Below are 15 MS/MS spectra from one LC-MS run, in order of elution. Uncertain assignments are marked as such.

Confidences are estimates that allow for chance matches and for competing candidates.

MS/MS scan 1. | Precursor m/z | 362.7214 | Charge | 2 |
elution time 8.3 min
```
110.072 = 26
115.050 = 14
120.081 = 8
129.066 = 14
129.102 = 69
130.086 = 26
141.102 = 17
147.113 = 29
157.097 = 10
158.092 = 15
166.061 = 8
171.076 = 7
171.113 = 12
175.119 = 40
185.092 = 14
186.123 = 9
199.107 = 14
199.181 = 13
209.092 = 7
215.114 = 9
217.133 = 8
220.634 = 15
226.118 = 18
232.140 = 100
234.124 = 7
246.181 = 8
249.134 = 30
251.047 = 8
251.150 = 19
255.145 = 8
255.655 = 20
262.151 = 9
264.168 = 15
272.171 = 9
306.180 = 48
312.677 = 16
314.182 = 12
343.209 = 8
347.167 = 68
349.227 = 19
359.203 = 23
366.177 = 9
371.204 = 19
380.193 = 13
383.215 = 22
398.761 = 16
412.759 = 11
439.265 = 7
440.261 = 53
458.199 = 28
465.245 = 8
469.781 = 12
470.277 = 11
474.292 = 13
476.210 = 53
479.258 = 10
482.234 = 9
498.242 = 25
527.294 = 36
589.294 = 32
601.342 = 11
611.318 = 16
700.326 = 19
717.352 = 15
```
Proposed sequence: not identified

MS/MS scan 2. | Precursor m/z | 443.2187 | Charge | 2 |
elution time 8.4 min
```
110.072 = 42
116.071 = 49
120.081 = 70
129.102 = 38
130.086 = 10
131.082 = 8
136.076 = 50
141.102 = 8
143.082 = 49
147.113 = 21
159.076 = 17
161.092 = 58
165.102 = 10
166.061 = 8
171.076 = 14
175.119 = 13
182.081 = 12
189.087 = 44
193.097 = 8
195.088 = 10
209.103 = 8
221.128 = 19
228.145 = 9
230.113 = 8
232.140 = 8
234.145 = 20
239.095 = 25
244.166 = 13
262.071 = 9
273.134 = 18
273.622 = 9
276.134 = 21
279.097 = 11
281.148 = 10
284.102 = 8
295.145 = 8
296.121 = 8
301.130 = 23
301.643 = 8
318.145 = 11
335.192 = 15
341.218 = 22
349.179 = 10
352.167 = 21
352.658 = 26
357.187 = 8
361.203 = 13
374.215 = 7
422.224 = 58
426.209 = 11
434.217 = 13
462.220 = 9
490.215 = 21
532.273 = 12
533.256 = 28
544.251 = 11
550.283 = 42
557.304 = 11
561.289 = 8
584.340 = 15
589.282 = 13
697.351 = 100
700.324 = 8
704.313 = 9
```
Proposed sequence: STFQSTSK - 0.98
Theoretical neutral mass: 884.4240 Da
Peaks accounted for:
147.113	y(1)
234.145	y(2)
335.192	y(3)
422.224	y(4)
550.283	y(5)
697.351	y(6)
349.179	y(6)^2+
189.087	b(2)
129.102	y(1)-18
130.086	y(1)-17
532.273	y(5)-18
533.256	y(5)-17
171.076	b(2)-18
318.145	b(3)-18
161.092	a(2)
434.217	parent-18^2+
276.134	int. FQ
120.081	imm. F

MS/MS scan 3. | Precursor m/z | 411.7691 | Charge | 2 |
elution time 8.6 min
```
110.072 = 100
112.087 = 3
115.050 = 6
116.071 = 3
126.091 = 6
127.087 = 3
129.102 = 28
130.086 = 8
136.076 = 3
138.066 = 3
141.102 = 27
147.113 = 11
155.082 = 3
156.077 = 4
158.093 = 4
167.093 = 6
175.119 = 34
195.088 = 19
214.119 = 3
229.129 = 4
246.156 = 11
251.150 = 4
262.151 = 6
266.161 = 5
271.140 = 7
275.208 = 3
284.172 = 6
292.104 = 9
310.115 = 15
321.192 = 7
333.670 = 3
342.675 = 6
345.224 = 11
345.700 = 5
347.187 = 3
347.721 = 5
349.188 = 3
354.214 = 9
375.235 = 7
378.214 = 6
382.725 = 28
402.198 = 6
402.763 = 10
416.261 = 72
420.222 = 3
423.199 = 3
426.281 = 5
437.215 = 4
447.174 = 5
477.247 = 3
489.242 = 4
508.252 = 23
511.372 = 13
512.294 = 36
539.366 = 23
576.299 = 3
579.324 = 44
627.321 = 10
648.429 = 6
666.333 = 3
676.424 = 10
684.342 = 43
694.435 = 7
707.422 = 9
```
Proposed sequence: no reliable match

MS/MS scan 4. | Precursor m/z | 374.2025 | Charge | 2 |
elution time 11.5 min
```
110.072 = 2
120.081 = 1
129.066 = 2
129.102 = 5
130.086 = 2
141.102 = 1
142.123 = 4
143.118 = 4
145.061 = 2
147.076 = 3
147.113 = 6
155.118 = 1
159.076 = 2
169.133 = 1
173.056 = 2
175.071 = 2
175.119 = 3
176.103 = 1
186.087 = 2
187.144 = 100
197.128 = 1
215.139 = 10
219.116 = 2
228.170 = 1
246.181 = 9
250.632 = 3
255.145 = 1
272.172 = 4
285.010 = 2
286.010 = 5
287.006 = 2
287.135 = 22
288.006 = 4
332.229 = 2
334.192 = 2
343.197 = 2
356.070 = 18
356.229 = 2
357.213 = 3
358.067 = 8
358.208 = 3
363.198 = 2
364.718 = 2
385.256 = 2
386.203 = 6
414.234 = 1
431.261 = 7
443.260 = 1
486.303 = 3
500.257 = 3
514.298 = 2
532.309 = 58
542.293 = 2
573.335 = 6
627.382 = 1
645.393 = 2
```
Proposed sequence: SSSTIPR - 0.70; alternatively SSSTLPR - 0.15
Peaks accounted for, assuming the first:
175.119	y(1)
272.172	y(2)
385.256	y(3)
486.303	y(4)
573.335	y(5)
175.071	b(2)
255.145	y(2)-17
147.076	a(2)

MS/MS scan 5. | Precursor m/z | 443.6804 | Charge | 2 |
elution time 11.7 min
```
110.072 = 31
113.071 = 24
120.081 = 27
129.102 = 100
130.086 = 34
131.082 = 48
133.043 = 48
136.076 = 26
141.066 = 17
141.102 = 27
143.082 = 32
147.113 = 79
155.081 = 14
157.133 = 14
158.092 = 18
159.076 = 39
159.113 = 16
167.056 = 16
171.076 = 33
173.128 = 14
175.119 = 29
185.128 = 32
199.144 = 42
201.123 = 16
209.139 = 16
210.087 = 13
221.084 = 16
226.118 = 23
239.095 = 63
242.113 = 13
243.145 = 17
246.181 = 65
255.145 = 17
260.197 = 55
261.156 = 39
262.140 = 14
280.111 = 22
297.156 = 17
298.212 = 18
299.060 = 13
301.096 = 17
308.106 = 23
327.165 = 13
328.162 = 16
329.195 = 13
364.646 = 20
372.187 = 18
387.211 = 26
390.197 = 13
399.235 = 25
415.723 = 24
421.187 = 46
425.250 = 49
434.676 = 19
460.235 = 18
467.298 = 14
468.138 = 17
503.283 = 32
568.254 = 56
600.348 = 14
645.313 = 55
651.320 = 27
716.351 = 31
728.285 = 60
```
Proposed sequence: GTC[Carbamidomethyl]FC[Carbamidomethyl]NK - 0.90
Theoretical neutral mass: 885.3473 Da
Peaks accounted for:
147.113	y(1)
261.156	y(2)
421.187	y(3)
568.254	y(4)
728.285	y(5)
364.646	y(5)^2+
159.076	b(2)
129.102	y(1)-18
130.086	y(1)-17
243.145	y(2)-18
141.066	b(2)-18
301.096	b(3)-18
131.082	a(2)
434.676	parent-18^2+
468.138	int. C[Carbamidomethyl]FC[Carbamidomethyl]
120.081	imm. F
133.043	imm. C(cam)

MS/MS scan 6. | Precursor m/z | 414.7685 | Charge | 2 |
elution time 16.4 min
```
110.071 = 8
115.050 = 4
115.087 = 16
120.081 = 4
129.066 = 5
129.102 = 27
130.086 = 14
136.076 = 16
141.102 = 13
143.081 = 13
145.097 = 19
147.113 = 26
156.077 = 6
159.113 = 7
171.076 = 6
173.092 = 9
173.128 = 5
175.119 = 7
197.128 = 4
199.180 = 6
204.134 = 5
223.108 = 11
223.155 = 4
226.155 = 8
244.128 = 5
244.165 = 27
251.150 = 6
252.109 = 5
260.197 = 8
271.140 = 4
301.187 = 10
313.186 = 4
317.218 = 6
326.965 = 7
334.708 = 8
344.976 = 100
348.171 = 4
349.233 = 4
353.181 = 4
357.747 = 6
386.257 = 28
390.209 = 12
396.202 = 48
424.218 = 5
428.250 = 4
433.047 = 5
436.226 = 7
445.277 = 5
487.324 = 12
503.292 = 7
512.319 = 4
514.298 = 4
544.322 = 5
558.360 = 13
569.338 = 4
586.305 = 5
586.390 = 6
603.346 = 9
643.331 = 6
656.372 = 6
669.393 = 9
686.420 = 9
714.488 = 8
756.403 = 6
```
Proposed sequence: IKAAAGGLK - 0.65
Peaks accounted for:
147.113	y(1)
260.197	y(2)
317.218	y(3)
445.277	y(5)
512.319	b(6)
569.338	b(7)
129.102	y(1)-18
130.086	y(1)-17
428.250	y(5)-17

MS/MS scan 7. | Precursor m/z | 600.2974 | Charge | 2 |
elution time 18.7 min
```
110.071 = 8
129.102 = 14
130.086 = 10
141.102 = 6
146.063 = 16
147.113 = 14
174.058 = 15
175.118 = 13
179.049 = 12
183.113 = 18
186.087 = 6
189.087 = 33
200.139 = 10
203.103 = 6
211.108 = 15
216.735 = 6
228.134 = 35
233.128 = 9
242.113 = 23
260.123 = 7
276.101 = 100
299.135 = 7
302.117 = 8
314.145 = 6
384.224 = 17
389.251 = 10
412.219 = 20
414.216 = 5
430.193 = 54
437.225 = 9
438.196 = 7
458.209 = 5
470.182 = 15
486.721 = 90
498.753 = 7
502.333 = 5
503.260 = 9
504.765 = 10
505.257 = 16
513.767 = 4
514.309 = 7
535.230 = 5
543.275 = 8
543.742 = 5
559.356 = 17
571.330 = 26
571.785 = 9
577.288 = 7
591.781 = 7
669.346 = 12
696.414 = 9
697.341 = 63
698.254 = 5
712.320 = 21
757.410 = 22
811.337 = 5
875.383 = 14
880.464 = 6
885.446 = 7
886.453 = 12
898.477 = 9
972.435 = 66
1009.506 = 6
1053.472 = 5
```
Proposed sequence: ANQEWGPK[GG]R - 0.80
Peaks accounted for:
175.118	y(1)
514.309	y(3)
571.330	y(4)
757.410	y(5)
886.453	y(6)
186.087	b(2)
314.145	b(3)
498.753	y(7)-18^2+
591.781	parent-17^2+

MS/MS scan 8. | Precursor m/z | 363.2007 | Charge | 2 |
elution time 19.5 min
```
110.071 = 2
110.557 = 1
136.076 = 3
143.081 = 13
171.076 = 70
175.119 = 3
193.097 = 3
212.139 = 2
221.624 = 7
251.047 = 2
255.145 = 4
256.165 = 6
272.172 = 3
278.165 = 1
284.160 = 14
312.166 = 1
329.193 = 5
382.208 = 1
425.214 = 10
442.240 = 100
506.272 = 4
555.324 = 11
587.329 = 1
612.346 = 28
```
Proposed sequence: TPSPAPR - 0.35
Peaks accounted for:
175.119	y(1)
272.172	y(2)
255.145	y(2)-17

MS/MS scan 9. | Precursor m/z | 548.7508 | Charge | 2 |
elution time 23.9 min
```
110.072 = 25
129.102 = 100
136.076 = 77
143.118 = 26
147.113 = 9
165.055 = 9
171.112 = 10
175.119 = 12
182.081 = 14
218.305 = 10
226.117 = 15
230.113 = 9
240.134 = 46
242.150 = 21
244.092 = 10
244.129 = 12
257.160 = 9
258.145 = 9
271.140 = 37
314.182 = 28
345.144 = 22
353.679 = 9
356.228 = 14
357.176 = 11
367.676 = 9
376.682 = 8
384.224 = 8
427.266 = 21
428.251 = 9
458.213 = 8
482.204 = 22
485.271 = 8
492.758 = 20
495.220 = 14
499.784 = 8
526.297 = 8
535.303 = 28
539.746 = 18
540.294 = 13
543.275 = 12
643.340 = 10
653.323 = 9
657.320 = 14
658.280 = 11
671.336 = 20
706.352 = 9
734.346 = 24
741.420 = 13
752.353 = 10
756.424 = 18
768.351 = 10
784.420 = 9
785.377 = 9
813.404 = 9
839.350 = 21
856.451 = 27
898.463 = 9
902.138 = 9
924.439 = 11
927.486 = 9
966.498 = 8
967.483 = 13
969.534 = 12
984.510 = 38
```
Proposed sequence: EKEEVHYY - 0.45
Peaks accounted for:
182.081	y(1)
345.144	y(2)
482.204	y(3)
839.350	y(6)
258.145	b(2)
752.353	b(6)
376.682	b(6)^2+
458.213	b(7)^2+
240.134	b(2)-18
734.346	b(6)-18
367.676	b(6)-18^2+
539.746	parent-18^2+
495.220	int. EEVH
110.072	imm. H
136.076	imm. Y

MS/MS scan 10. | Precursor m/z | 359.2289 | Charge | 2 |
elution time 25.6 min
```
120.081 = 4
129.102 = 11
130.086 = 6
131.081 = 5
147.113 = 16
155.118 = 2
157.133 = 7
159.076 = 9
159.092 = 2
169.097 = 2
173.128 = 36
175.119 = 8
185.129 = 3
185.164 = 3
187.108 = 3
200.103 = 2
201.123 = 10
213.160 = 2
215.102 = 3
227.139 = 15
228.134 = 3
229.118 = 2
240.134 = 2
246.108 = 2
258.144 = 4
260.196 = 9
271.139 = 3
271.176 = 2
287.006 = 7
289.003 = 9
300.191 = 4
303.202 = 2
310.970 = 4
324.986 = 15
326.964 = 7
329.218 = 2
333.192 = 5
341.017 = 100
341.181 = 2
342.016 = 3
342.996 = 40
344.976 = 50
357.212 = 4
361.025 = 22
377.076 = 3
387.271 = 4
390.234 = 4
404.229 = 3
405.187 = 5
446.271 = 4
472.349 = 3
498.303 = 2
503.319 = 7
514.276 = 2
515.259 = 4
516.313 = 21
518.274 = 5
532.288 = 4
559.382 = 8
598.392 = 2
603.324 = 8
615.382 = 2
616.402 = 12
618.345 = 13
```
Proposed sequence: TGSIVLK - 0.70
Peaks accounted for:
147.113	y(1)
260.196	y(2)
472.349	y(4)
559.382	y(5)
616.402	y(6)
159.076	b(2)
246.108	b(3)
129.102	y(1)-18
130.086	y(1)-17
598.392	y(6)-18
300.191	y(6)-17^2+
341.181	b(4)-18
131.081	a(2)

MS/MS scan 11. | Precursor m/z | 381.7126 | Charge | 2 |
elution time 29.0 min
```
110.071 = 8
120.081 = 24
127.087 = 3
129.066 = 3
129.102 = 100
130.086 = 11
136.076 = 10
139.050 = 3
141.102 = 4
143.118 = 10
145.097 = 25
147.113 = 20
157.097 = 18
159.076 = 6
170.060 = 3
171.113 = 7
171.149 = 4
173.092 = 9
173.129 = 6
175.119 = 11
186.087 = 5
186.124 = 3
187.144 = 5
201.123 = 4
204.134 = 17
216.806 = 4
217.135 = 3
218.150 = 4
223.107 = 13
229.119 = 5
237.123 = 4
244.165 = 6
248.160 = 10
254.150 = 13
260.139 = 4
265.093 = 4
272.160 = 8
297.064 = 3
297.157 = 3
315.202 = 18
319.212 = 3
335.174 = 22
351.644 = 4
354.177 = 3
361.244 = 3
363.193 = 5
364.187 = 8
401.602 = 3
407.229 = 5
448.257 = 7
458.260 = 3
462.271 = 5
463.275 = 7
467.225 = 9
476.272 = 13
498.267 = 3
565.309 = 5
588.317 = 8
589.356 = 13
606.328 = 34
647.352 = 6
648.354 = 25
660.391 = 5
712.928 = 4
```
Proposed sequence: GVGTIMGK - 0.85
Theoretical neutral mass: 761.4106 Da
Peaks accounted for:
147.113	y(1)
204.134	y(2)
335.174	y(3)
448.257	y(4)
606.328	y(6)
157.097	b(2)
130.086	y(1)-17
588.317	y(6)-18
297.157	b(4)-18
129.102	a(2)
186.124	a(3)
254.150	int. GTI-18
272.160	int. GTI

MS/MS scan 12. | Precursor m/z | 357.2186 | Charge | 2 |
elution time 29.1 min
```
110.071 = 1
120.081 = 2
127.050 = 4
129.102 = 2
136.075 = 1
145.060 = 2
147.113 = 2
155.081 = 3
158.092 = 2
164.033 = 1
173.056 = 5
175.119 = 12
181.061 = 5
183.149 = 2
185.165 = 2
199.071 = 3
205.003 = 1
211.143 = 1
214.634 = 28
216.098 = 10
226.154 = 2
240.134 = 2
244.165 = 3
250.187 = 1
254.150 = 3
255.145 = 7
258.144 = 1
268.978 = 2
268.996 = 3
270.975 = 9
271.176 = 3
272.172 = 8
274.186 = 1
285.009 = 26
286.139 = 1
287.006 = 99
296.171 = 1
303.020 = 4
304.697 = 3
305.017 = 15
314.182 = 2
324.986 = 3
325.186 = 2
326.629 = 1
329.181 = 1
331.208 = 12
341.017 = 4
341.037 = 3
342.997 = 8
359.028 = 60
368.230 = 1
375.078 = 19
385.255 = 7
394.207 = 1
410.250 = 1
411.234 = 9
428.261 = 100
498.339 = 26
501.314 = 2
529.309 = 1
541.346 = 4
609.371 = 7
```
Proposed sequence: unassigned

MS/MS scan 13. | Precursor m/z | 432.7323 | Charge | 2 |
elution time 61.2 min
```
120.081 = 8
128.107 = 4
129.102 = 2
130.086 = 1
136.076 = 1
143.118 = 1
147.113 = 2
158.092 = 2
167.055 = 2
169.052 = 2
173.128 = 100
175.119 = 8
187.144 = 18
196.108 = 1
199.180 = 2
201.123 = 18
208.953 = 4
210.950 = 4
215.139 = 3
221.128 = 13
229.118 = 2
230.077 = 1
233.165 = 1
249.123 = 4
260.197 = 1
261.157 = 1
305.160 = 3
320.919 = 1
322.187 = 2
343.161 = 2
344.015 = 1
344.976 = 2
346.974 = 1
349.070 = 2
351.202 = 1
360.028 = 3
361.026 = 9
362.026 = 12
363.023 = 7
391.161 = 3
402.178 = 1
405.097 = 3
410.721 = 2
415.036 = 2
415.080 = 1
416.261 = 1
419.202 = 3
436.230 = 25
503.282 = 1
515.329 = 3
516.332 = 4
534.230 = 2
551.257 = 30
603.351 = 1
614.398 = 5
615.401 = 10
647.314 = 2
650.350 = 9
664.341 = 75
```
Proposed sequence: SIIDNFR - 0.95
Theoretical neutral mass: 863.4501 Da
Peaks accounted for:
175.119	y(1)
322.187	y(2)
436.230	y(3)
551.257	y(4)
664.341	y(5)
201.123	b(2)
158.092	y(1)-17
305.160	y(2)-17
419.202	y(3)-17
534.230	y(4)-17
647.314	y(5)-17
173.128	a(2)
229.118	int. ID
230.077	int. DN
343.161	int. IDN
120.081	imm. F

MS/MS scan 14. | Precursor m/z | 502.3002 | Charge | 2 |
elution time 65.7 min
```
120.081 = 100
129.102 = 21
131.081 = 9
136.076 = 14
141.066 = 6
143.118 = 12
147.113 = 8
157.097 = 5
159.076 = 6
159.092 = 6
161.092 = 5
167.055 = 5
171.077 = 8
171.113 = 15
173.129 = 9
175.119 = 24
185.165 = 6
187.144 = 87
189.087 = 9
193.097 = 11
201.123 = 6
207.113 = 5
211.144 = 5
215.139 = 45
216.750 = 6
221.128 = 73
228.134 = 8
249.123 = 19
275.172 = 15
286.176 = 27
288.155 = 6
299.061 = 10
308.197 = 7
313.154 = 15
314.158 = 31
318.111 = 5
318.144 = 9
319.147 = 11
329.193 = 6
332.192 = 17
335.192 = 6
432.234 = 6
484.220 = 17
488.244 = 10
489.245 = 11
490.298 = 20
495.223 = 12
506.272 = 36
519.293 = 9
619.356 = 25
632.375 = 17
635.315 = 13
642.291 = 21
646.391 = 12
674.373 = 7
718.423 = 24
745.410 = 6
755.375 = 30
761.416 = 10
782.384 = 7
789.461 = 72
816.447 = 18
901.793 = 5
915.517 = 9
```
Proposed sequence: not identified

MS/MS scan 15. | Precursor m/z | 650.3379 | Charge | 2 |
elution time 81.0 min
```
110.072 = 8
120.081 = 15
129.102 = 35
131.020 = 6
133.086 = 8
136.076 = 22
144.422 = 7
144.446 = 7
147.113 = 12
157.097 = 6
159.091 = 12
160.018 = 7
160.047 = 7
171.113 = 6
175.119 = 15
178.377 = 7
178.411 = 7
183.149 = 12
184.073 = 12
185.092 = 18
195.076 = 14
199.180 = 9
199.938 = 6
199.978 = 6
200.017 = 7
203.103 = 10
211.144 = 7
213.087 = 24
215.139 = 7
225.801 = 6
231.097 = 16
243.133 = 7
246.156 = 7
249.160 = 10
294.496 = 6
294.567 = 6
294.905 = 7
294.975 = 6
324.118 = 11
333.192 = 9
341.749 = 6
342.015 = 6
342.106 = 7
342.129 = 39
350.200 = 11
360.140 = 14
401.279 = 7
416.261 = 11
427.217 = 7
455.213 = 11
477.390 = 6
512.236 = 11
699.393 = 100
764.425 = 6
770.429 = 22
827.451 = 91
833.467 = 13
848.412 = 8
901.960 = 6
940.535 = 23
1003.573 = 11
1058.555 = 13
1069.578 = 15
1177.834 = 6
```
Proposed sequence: no confident match

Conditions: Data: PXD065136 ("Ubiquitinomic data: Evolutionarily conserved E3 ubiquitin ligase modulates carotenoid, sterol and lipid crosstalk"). Sample from Phaffia rhodozyma. Experimental condition: strain: CBS 6938; material: cells; time: 12 h culture; extract: K-ε-GG ubiquitin remnant peptide enrichment. Proteolysis: trypsin. Spectra were recorded on Q Exactive HF-X using HCD fragmentation.